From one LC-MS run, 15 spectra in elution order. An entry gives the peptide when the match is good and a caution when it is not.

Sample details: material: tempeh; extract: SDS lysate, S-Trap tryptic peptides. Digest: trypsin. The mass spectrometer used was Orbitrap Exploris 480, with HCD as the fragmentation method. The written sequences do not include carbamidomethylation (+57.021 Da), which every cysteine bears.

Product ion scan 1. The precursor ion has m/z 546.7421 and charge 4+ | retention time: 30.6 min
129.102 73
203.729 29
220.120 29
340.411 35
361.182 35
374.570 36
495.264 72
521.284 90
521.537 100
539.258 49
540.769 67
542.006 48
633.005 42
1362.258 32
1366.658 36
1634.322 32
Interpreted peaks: [(521.284, "y4"), (129.102, "y1-H2O")]
First choice: KTNNVDNNSESEESDMSRK
Confidence: weak
Observed mass: 2182.939 Da

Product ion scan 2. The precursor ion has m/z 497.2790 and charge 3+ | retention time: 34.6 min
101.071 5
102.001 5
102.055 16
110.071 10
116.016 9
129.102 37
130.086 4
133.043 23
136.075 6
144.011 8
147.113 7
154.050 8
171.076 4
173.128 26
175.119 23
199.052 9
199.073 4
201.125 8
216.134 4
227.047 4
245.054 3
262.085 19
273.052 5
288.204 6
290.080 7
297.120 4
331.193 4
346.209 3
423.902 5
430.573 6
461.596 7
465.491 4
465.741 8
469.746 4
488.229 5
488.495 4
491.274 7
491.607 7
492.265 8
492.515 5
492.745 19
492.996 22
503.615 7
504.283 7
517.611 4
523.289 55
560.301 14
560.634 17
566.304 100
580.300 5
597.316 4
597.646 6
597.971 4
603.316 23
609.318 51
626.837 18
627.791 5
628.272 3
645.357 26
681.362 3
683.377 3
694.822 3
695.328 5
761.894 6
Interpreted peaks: [(147.113, "y1 +K"), (346.209, "y4 +AAG"), (645.357, "y13 2+"), (430.573, "y13 3+"), (201.125, "b2 +TV"), (129.102, "y1-H2O"), (130.086, "y1-NH3"), (173.128, "a2"), (491.274, "precursor-H2O 3+"), (491.607, "precursor-NH3 3+"), (102.055, "imm. E")]
First choice: TVSKEEASAIKAAGK
Confidence: weak
Observed mass: 1488.815 Da

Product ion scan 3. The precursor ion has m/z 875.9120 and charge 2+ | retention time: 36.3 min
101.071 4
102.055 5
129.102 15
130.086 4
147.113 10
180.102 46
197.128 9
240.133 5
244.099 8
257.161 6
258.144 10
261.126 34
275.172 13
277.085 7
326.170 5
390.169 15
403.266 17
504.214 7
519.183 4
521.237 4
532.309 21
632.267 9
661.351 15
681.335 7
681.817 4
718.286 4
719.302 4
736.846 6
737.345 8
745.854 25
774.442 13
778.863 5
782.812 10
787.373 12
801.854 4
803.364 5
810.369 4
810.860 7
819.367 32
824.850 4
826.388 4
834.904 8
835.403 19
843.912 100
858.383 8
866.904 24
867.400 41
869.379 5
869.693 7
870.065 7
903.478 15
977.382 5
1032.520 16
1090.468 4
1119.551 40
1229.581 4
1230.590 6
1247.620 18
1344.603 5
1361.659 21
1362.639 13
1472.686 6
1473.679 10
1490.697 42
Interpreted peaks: [(147.113, "y1 +K"), (275.172, "y2 +Q"), (403.266, "y3 +K"), (532.309, "y4 +E"), (661.351, "y5 +E"), (774.442, "y6 +L"), (903.478, "y7 +E"), (1032.520, "y8 +E"), (1119.551, "y9 +S"), (1247.620, "y10 +Q"), (1361.659, "y11 +N"), (681.335, "y11 2+"), (1490.697, "y12 +E"), (745.854, "y12 2+"), (819.367, "y13 2+ +M[Oxidation]"), (261.126, "b2 +IM[Oxidation]"), (390.169, "b3 +E"), (504.214, "b4 +N"), (632.267, "b5 +Q"), (719.302, "b6 +S"), (977.382, "b8 +EE"), (1090.468, "b9 +L"), (129.102, "y1-H2O"), (130.086, "y1-NH3"), (257.161, "y2-H2O"), (258.144, "y2-NH3"), (1230.590, "y10-NH3"), (1472.686, "y12-H2O"), (1473.679, "y12-NH3"), (736.846, "y12-H2O 2+"), (737.345, "y12-NH3 2+"), (787.373, "y13-CH4SO 2+"), (810.369, "y13-H2O 2+"), (810.860, "y13-NH3 2+"), (197.128, "b2-CH4SO"), (326.170, "b3-CH4SO"), (843.912, "precursor-CH4SO 2+"), (866.904, "precursor-H2O 2+"), (867.400, "precursor-NH3 2+"), (277.085, "internal M[Oxidation]E"), (519.183, "internal M[Oxidation]ENQ"), (101.071, "imm. Q"), (102.055, "imm. E")]
First choice: IM[Oxidation]ENQSEELEEKQK
Confidence: very strong
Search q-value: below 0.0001
Observed mass: 1749.809 Da

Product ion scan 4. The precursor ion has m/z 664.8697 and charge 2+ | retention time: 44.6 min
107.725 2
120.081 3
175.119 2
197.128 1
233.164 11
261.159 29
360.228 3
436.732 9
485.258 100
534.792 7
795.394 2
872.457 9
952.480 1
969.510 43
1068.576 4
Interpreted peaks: [(175.119, "y1 +R"), (872.457, "y7"), (436.732, "y7 2+"), (969.510, "y8 +P"), (485.258, "y8 2+"), (1068.576, "y9 +V"), (534.792, "y9 2+"), (261.159, "b2 +FL"), (360.228, "b3 +V"), (952.480, "y8-NH3"), (233.164, "a2"), (197.128, "internal VP"), (120.081, "imm. F")]
First choice: FLVPPQESQKR
Confidence: strong
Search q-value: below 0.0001
Observed mass: 1327.725 Da

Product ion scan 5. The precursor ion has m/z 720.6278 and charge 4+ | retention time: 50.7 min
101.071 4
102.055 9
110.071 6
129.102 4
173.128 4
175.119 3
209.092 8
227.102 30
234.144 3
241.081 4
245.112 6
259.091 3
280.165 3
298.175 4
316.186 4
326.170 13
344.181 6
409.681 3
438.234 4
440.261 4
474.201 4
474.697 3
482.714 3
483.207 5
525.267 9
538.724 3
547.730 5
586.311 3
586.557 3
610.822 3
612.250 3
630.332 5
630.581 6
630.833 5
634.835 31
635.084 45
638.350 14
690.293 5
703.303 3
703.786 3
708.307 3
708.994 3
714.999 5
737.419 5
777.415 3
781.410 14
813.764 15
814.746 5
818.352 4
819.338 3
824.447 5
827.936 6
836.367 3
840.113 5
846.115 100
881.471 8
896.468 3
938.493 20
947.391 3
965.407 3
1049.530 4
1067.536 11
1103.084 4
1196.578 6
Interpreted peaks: [(175.119, "y1 +R"), (440.261, "y4 +PPA"), (777.415, "y14 2+"), (827.936, "y15 2+ +T"), (896.468, "y16 2+ +H"), (1103.084, "y20 2+"), (781.410, "y21 3+ +H"), (813.764, "y22 3+ +P"), (846.115, "y23 3+ +P"), (634.835, "y23 4+"), (245.112, "b2 +[Acetyl]-TT"), (344.181, "b3 +V"), (227.102, "b2-H2O"), (326.170, "b3-H2O"), (316.186, "a3"), (280.165, "internal TVP-H2O"), (298.175, "internal TVP"), (101.071, "imm. Q"), (102.055, "imm. E"), (110.071, "imm. H"), (635.084, "y23 4+ isotope")]
First choice: [Acetyl]-TTVPPHSVQVHTTTHRYEAGVVPPAR
Confidence: strong
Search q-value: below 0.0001
Observed mass: 2878.482 Da
Looks chimeric with: QGQHQQQEEEGGSVLSGFSK/3 at m/z 720.67, with y2 234.144, y4 438.234, y5 525.267, y6 638.350, y7 737.419, y8 824.447, y9 881.471, y10 938.493, y11 1067.536, y12 1196.578

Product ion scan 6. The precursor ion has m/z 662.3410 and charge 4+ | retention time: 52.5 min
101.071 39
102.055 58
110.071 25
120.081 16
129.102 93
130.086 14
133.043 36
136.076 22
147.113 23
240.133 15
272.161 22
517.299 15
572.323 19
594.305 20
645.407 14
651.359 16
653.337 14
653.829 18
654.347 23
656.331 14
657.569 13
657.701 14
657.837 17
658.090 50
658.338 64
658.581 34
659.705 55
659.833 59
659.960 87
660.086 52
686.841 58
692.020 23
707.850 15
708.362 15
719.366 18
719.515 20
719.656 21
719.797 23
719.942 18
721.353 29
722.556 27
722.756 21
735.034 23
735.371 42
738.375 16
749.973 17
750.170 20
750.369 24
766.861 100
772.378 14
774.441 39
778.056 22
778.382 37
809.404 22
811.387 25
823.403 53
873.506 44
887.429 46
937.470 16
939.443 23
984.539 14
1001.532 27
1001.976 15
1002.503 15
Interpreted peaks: [(147.113, "y1 +K"), (517.299, "y4 +LQE"), (774.441, "y6 +EK"), (873.506, "y7 +V"), (594.305, "b10 2+"), (658.338, "b11 2+ +Q"), (686.841, "b12 2+ +G"), (766.861, "b13 2+ +C"), (823.403, "b14 2+ +I"), (887.429, "b15 2+ +Q"), (129.102, "y1-H2O"), (130.086, "y1-NH3"), (984.539, "y8-NH3"), (657.837, "precursor-H2O 4+"), (658.090, "precursor-NH3 4+"), (101.071, "imm. Q"), (102.055, "imm. E"), (133.043, "imm. C(cam)")]
First choice: TRTDLLSREDQGCIQVEKLQEK
Confidence: strong
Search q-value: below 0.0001
Observed mass: 2645.335 Da

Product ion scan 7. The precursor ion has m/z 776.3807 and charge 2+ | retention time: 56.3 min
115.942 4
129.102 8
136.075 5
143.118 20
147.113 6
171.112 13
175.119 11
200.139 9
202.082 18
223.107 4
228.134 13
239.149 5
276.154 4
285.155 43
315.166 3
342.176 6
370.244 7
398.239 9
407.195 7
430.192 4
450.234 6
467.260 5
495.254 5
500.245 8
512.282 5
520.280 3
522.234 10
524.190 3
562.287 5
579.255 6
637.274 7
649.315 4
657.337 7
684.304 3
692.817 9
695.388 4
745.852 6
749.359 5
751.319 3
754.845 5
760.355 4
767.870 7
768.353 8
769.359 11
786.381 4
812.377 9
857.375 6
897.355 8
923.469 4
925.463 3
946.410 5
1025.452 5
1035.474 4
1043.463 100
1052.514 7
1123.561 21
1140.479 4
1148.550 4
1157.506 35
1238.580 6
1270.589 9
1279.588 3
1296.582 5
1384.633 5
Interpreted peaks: [(175.119, "y1 +R"), (695.388, "y5"), (923.469, "y7 +NN"), (1052.514, "y8 +E"), (1296.582, "y10 +ED"), (500.245, "b4"), (857.375, "b7 +ENN"), (239.149, "b2-NH3"), (767.870, "precursor-NH3 2+"), (136.075, "imm. Y")]
First choice: VREDENNPFYLR
Confidence: strong
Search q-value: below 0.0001
Observed mass: 1550.747 Da

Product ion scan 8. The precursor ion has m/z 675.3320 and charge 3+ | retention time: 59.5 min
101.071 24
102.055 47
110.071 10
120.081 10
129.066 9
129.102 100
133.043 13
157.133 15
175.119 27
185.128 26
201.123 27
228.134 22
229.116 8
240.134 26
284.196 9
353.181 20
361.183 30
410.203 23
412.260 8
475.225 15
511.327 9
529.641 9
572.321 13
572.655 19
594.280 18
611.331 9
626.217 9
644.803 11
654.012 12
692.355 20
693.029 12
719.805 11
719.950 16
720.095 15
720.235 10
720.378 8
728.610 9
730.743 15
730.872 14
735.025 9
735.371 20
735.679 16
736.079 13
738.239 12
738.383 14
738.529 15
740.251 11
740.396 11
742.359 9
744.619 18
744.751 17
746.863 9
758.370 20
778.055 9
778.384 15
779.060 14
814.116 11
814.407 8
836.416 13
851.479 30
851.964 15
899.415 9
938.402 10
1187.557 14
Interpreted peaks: [(1187.557, "y9"), (594.280, "y9 2+"), (644.803, "y10 2+ +T"), (758.370, "y12 2+ +NL"), (836.416, "y14 2+ +GV"), (353.181, "b3 +[Gln->pyro-Glu]-QLQ"), (410.203, "b4 +G"), (129.102, "y1-H2O"), (101.071, "imm. Q"), (102.055, "imm. E"), (110.071, "imm. H"), (133.043, "imm. C(cam)")]
First choice: [Gln->pyro-Glu]-QLQGVNLTPCEKHIM[Oxidation]EK
Confidence: strong
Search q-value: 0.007
Observed mass: 2022.974 Da

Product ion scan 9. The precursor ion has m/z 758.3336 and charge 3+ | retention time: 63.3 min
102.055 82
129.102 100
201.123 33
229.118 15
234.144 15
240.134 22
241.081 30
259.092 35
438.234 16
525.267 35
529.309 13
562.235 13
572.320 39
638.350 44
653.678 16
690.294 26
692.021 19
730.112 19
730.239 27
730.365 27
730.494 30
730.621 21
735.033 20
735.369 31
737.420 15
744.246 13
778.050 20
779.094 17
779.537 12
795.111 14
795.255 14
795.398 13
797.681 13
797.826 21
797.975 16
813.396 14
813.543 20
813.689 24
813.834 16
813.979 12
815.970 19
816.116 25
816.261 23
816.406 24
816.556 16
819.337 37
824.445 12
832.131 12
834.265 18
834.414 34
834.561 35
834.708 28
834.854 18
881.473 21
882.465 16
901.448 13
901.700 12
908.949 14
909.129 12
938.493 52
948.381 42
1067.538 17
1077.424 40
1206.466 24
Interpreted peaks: [(234.144, "y2 +SK"), (438.234, "y4 +GF"), (525.267, "y5 +S"), (638.350, "y6 +L"), (737.420, "y7 +V"), (824.445, "y8 +S"), (881.473, "y9 +G"), (938.493, "y10 +G"), (1067.538, "y11 +E"), (562.235, "b5"), (690.294, "b6 +Q"), (819.337, "b7 +E"), (948.381, "b8 +E"), (1077.424, "b9 +E"), (1206.466, "b10 +E"), (129.102, "y1-H2O"), (102.055, "imm. E")]
First choice: [Gln->pyro-Glu]-QGQHQQEEEEEGGSVLSGFSK
Confidence: very strong
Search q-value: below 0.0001
Observed mass: 2271.979 Da

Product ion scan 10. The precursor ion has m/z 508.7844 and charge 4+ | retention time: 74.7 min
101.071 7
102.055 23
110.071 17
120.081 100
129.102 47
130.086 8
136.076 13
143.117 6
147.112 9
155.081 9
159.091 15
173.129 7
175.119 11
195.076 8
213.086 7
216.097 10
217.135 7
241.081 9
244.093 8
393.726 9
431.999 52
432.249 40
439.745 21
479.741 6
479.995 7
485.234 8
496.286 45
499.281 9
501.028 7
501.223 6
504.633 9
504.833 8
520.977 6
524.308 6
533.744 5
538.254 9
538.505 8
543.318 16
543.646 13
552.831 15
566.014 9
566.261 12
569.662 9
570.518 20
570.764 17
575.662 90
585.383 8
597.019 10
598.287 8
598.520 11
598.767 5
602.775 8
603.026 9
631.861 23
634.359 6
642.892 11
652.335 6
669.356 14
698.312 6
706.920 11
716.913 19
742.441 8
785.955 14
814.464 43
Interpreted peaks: [(175.119, "y1 +R"), (439.745, "y7 2+"), (496.286, "y8 2+ +I"), (552.831, "y9 2+ +I"), (631.861, "y11 2+ +GT"), (716.913, "y13 2+ +GI"), (520.977, "y14 3+ +K"), (597.019, "y16 3+ +LD"), (244.093, "b2 +NE"), (216.097, "a2"), (102.055, "imm. E"), (136.076, "imm. Y")]
First choice: NELDKGIGTIISSPYRIR
Confidence: strong
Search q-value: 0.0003
Observed mass: 2031.108 Da

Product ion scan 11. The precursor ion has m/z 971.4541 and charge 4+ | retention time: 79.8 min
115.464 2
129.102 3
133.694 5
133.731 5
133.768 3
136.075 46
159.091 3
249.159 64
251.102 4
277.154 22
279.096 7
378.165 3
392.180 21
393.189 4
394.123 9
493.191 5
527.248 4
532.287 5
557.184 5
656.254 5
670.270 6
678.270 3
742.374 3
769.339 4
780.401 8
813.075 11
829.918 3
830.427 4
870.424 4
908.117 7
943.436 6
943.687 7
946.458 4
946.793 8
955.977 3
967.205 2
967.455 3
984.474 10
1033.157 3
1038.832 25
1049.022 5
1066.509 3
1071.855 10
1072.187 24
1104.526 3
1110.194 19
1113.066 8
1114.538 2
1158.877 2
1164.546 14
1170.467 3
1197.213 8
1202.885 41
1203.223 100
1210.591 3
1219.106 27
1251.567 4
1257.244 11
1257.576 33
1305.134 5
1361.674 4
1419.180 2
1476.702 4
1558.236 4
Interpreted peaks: [(532.287, "y4"), (780.401, "y6 +TF"), (1066.509, "y9 +GND"), (830.427, "y15 2+"), (955.977, "y17 2+ +NH"), (1049.022, "y19 2+ +GE"), (1113.066, "y20 2+ +K"), (742.374, "y20 3+"), (1219.106, "y22 2+ +PD"), (813.075, "y22 3+"), (1305.134, "y24 2+ +GD"), (870.424, "y24 3+"), (1361.674, "y25 2+ +L"), (908.117, "y25 3+"), (1419.180, "y26 2+ +D"), (946.458, "y26 3+"), (984.474, "y27 3+ +N"), (1038.832, "y28 3+ +Y"), (1071.855, "y29 3+ +V"), (1110.194, "y30 3+ +D"), (1164.546, "y31 3+ +Y"), (1202.885, "y32 3+ +D"), (1257.244, "y33 3+ +Y"), (277.154, "b2 +IY"), (392.180, "b3 +D"), (670.270, "b5 +YD"), (769.339, "b6 +V"), (1210.591, "y22-NH3 2+"), (249.159, "a2"), (967.205, "precursor-NH3 4+"), (251.102, "internal YD-CO"), (279.096, "internal YD"), (378.165, "internal YDV"), (394.123, "internal DYD"), (493.191, "internal DYDV"), (527.248, "internal PDKGE"), (557.184, "internal YDYD"), (136.075, "imm. Y"), (946.793, "y26 3+ isotope"), (967.455, "precursor-NH3 4+ isotope"), (1072.187, "y29 3+ isotope"), (1203.223, "y32 3+ isotope"), (1257.576, "y33 3+ isotope")]
First choice: IYDYDVYNDLGDPDKGENHARPVLGGNDTFPYPR
Confidence: very strong
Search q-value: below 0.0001
Observed mass: 3881.787 Da

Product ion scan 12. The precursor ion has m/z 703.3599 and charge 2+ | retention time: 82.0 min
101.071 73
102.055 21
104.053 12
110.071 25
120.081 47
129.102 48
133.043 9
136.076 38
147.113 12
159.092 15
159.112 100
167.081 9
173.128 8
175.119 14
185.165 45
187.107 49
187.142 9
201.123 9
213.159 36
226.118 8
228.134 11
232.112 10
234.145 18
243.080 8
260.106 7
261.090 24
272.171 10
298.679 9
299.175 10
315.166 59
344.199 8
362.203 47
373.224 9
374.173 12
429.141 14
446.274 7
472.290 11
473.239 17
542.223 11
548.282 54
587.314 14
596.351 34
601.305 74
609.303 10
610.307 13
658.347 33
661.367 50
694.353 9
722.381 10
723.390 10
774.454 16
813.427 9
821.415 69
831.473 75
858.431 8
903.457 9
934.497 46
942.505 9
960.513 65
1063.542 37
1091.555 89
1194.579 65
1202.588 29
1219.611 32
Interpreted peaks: [(147.113, "y1 +K"), (234.145, "y2 +S"), (362.203, "y4 +GA"), (548.282, "y5 +W"), (661.367, "y6 +L"), (774.454, "y7 +L"), (831.473, "y8 +G"), (960.513, "y9 +E"), (1091.555, "y10 +M"), (1219.611, "y11 +Q"), (610.307, "y11 2+"), (187.107, "b2 +SV"), (315.166, "b3 +Q"), (858.431, "b8"), (129.102, "y1-H2O"), (942.505, "y9-H2O"), (1202.588, "y11-NH3"), (601.305, "y11-H2O 2+"), (159.112, "a2"), (694.353, "precursor-H2O 2+"), (228.134, "internal VQ"), (232.112, "internal QM-CO"), (243.080, "internal ME-H2O"), (260.106, "internal QM"), (261.090, "internal ME"), (101.071, "imm. Q"), (102.055, "imm. E"), (104.053, "imm. M"), (159.092, "imm. W")]
First choice: SVQMEGLLWGASK
Confidence: very strong
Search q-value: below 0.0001
Observed mass: 1404.705 Da
Looks chimeric with: IVMELYADVTPR/2 at m/z 703.87, with y1 175.119, b2 213.159, y2 272.171, b3 344.199, y4 472.290, b4 473.239, y5 587.314, y6 658.347, y7 821.415, y8 934.497, y9 1063.542, y10 1194.579

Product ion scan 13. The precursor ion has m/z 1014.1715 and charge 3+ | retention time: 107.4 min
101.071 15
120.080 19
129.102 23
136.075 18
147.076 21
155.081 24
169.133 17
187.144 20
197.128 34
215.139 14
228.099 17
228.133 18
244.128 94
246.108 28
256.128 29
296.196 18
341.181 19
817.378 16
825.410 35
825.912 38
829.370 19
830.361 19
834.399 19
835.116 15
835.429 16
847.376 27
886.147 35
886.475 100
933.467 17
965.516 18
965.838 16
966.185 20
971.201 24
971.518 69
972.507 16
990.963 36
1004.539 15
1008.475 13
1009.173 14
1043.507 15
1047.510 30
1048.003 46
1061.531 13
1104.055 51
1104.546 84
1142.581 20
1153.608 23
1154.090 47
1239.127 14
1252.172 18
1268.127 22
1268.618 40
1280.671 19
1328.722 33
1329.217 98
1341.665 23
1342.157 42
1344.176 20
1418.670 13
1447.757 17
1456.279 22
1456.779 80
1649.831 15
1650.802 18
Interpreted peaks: [(933.467, "y8"), (1061.531, "y9 +Q"), (1649.831, "y14"), (825.410, "y14 2+"), (990.963, "y17 2+ +TDD"), (1047.510, "y18 2+ +I"), (1104.055, "y19 2+ +L"), (1268.127, "y22 2+ +DNV"), (1341.665, "y23 2+ +F"), (246.108, "b3 +SGT"), (834.399, "b8"), (129.102, "y1-H2O"), (1043.507, "y9-H2O"), (228.099, "b3-H2O"), (341.181, "b4-H2O"), (817.378, "b8-NH3"), (1008.475, "precursor-NH3 3+"), (101.071, "imm. Q"), (120.080, "imm. F"), (136.075, "imm. Y"), (825.912, "y14 2+ isotope"), (1048.003, "y18 2+ isotope"), (1268.618, "y22 2+ isotope"), (1342.157, "y23 2+ isotope")]
First choice: SGTLFDNVLITDDPEYAKQLAEETWGK
Confidence: strong
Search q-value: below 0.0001
Observed mass: 3039.493 Da

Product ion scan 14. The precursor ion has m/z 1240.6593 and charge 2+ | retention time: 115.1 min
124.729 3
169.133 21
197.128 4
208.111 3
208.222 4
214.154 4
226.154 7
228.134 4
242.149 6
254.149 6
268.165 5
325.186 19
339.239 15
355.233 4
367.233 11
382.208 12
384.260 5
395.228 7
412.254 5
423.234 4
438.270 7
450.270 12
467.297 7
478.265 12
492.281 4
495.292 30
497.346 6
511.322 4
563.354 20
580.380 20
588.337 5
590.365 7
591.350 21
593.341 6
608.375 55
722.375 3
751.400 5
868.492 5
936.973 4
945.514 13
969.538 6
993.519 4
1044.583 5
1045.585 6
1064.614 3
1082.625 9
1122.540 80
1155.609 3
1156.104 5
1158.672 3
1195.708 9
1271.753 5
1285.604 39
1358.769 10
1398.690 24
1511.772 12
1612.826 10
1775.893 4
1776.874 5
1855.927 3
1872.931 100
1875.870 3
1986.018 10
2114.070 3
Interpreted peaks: [(423.234, "y3 +TFR"), (593.341, "y5 +GL"), (722.375, "y6 +E"), (1122.540, "y10"), (1285.604, "y11 +Y"), (1398.690, "y12 +L"), (1511.772, "y13 +L"), (1612.826, "y14 +T"), (1775.893, "y15 +Y"), (1872.931, "y16 +P"), (936.973, "y16 2+"), (1986.018, "y17 +L"), (993.519, "y17 2+"), (2114.070, "y18 +Q"), (1155.609, "y20 2+ +PV"), (268.165, "b3 +LGP"), (367.233, "b4 +V"), (495.292, "b5 +Q"), (608.375, "b6 +L"), (868.492, "b8 +PY"), (969.538, "b9 +T"), (1082.625, "b10 +L"), (1195.708, "b11 +L"), (1358.769, "b12 +Y"), (478.265, "b5-NH3"), (590.365, "b6-H2O"), (591.350, "b6-NH3"), (1064.614, "b10-H2O"), (339.239, "a4"), (467.297, "a5"), (580.380, "a6"), (169.133, "internal PV-CO"), (197.128, "internal PV"), (214.154, "internal QL-CO"), (228.134, "internal VQ"), (242.149, "internal QL"), (254.149, "internal GPV"), (325.186, "internal PVQ"), (382.208, "internal GPVQ"), (438.270, "internal PVQL"), (588.337, "internal PYTLL"), (751.400, "internal PYTLLY"), (1156.104, "y20 2+ isotope")]
First choice: LGPVQLPYTLLYPSSEEGLTFR
Confidence: very strong
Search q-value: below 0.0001
Observed mass: 2479.304 Da

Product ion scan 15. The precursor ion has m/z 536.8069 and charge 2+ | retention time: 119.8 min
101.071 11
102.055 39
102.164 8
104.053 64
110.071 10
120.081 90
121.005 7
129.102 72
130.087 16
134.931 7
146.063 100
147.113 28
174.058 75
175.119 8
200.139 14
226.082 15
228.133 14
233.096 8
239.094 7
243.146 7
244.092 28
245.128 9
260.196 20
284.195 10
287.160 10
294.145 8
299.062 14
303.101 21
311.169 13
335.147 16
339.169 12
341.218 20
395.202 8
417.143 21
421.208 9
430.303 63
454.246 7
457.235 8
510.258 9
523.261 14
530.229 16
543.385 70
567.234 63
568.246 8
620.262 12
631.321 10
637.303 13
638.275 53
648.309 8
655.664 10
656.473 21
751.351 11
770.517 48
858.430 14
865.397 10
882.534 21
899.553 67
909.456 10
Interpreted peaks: [(147.113, "y1 +K"), (260.196, "y2 +I"), (430.303, "y4 +GL"), (543.385, "y5 +L"), (656.473, "y6 +I"), (770.517, "y7 +N"), (899.553, "y8 +E"), (174.058, "b1 +[Acetyl]-M"), (303.101, "b2 +E"), (417.143, "b3 +N"), (530.229, "b4 +I"), (129.102, "y1-H2O"), (130.087, "y1-NH3"), (882.534, "y8-NH3"), (146.063, "a1"), (200.139, "internal NI-CO"), (226.082, "internal EN-H2O"), (228.133, "internal NI"), (244.092, "internal EN"), (284.195, "internal ILG"), (341.218, "internal NIL"), (102.055, "imm. E"), (104.053, "imm. M")]
First choice: [Acetyl]-MENILGLIK
Confidence: very strong
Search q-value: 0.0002
Observed mass: 1071.599 Da